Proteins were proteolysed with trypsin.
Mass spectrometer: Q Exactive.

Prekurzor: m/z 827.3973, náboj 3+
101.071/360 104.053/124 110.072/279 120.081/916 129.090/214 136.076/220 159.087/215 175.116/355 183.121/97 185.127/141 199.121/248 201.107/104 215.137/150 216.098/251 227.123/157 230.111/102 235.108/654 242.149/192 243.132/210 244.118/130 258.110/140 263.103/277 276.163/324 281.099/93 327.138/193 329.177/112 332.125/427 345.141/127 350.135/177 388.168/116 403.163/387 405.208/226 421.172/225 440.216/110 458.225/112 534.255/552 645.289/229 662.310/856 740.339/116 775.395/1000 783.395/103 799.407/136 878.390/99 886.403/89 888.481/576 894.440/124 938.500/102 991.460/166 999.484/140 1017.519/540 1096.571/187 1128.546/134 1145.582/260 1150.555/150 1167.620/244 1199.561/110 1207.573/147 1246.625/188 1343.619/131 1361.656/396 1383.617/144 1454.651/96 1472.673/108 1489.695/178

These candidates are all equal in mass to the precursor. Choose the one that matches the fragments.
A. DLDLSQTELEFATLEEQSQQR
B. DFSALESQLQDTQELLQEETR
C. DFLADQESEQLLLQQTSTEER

B, that is, DFSALESQLQDTQELLQEETR.

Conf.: 99%
Peak labels:
775.395  y6
120.081  F immonium
662.310  y5
235.108  a2
888.481  y7
534.255  b5
1017.519  y8
332.125  b3-H2O
1361.656  y11
403.163  b4-H2O
101.071  Q immonium
175.116  y1
276.163  y2
263.103  b2
1145.582  y9
216.098  int SQ
645.289  b6-H2O
405.208  y3
421.172  b4
243.132  int LE
242.149  int QL
1246.625  y10
1489.695  y12
350.135  b3
991.460  b9
215.137  int LE-CO
185.127  int AL
258.110  int QE
1128.546  y9-NH3
345.141  int ESQ
458.225  int LESQ
1472.673  y12-NH3
230.111  int TQ
878.390  b8